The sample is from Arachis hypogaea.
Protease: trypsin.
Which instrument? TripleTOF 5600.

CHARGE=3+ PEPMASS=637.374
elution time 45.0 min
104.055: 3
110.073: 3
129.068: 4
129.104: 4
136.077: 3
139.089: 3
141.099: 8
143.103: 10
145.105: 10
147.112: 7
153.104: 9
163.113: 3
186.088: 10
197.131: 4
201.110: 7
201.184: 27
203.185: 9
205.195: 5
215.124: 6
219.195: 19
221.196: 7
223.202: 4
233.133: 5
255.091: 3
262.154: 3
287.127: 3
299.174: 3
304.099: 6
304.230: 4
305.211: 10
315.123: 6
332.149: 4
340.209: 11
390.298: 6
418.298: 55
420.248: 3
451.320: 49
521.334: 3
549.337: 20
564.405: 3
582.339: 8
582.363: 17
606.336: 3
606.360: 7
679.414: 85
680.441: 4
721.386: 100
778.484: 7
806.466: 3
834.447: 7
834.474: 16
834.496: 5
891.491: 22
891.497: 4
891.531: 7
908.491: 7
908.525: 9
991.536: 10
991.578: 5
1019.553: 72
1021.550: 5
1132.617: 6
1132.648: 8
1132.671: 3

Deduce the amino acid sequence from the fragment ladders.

The precursor sits at m/z 637.374 with charge 3+, so the neutral mass is 1909.100 Da.

Beginning at water plus a proton (19.018), read the y ions from the C-terminus:
y1 451.320: +432.302 = K(+304.21)
y2 582.363: +131.043 = M
y3 679.414: +97.051 = P
y4 778.484: +99.070 = V
Gap from the last y ion to MH+: 1131.62 = an unresolved gap

From a start of one proton (1.007), the b ions read from the N-terminal end:
b1 418.298: +417.291 = L/I with the terminal +304.21
b2 549.337: +131.039 = M
b3 606.360: +57.023 = G
b4 721.386: +115.026 = D
b5 834.474: +113.088 = L/I
b6 891.491: +57.017 = G
b7 1019.553: +128.062 = Q
b8 1132.648: +113.095 = L/I

Sequence matched: [+304.2054]-LMGDLGQIVPMK[+304.2054] (theoretical mass 1909.099 Da). Note that the steps do not separate L from I.

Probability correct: 99%
Peaks accounted for:
104.055  Imm-M
186.088  int GQ
197.131  int VP
299.174  int LGQ
304.099  int MGD
305.211  tag ion
340.209  y3++
390.298  a1
418.298  b1
451.320  y1
549.337  b2
582.363  y2
606.360  b3
679.414  y3
721.386  b4
778.484  y4
834.474  b5
891.491  b6
1019.553  b7
1132.648  b8